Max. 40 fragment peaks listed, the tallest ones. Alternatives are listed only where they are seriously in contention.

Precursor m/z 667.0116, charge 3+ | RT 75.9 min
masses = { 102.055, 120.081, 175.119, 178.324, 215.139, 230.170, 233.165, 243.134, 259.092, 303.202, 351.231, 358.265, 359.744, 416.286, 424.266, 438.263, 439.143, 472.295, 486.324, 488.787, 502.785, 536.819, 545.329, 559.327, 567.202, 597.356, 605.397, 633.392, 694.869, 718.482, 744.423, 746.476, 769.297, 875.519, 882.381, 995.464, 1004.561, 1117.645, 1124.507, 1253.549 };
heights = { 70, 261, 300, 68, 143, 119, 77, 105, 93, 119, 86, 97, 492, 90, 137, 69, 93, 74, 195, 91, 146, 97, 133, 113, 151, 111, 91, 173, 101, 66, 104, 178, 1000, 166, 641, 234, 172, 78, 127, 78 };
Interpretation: K(tmt)QFLEELLTTQC(mmts)DR (98%)
Elemental formula: C83[13C]4H144N21[15N]O27S2 | Precursor error: +0.6 ppm | Intensity explained: 72% | Order not shown by the fragments: K1-Q2, C12-D13
Fragment matches:
immonium E: 102.06
immonium F: 120.08
y1: 175.12
internal LT: 215.14
cleaved tag: 230.17
internal LE: 243.13
internal EE: 259.09
b5 2+: 438.26
y3: 439.14
b2: 486.32
b6 2+: 502.79
b7 2+: 559.33
y4: 567.20
a3: 605.40
b3: 633.39
a4: 718.48
b4: 746.48
y6: 769.30
b5: 875.52
y7: 882.38
y8: 995.46
b6: 1004.56
b7: 1117.65
y9: 1124.51
y10: 1253.55

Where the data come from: Organism(s): Mus musculus. Experimental condition: strain: C57BL/6J; material: quadriceps muscle; extract: TiO2 phosphopeptide enrichment (acetyl-lysine flow-through); sex: male; mixed groups: young, aged, aged + Corylin, pooled reference. The sample was digested using trypsin. Acquired on Orbitrap Fusion Lumos.